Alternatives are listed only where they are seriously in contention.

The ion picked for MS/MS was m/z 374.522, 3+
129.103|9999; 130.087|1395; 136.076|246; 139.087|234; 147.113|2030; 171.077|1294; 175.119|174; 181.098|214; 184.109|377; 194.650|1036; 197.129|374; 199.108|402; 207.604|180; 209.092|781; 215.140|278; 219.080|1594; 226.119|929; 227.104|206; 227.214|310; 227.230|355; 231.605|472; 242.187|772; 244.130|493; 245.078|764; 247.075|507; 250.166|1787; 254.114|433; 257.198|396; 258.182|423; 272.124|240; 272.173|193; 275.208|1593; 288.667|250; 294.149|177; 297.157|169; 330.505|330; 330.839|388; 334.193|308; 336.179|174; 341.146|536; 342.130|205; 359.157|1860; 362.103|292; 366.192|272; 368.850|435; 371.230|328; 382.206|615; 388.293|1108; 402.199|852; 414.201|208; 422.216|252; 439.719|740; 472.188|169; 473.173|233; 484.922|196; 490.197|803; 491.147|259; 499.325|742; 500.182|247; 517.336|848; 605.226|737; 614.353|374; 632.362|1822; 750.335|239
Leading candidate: DKDMDELKK
ID confidence: 99%
Not ruled out: none in contention
Mods: none
Formula: C46H80N12O18S
Calculated monoisotopic mass: 1120.5434 Da
Intensity explained: 80%
Bonds covered: 8 of 8
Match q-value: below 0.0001
Protein's organism: Danio rerio
Measured neutral mass: 1120.544 Da
Ions assigned: y(1) 147.113, y(2) 275.208, y(3) 388.293, y(3)^2 194.650, y(4) 517.336, y(5) 632.362, y(6)^2 382.206, y(7)^2 439.719, y(8)^3 336.179, b(2) 244.130, b(3) 359.157, b(4) 490.197, b(5) 605.226, y(1)-H2O 129.103, y(1)-NH3 130.087, y(2)-H2O 257.198, y(2)-NH3 258.182, y(4)-H2O 499.325, y(4)-H2O^2 250.166, y(5)-H2O 614.353, b(2)-H2O 226.119, b(2)-NH3 227.104, b(3)-H2O 341.146, b(3)-NH3 342.130, b(3)-H2O^2 171.077, b(4)-H2O 472.188, b(4)-NH3 473.173, p-NH3^3 368.850, int DM-CO 219.080, int LK 242.187, int DE 245.078, int DM 247.075, int DMD 362.103, int ELK 371.230, int DMDE 491.147

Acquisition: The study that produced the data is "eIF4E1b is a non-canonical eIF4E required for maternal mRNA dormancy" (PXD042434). The sample was sourced from Danio rerio. For digestion, trypsin was used. Dissociation method: HCD.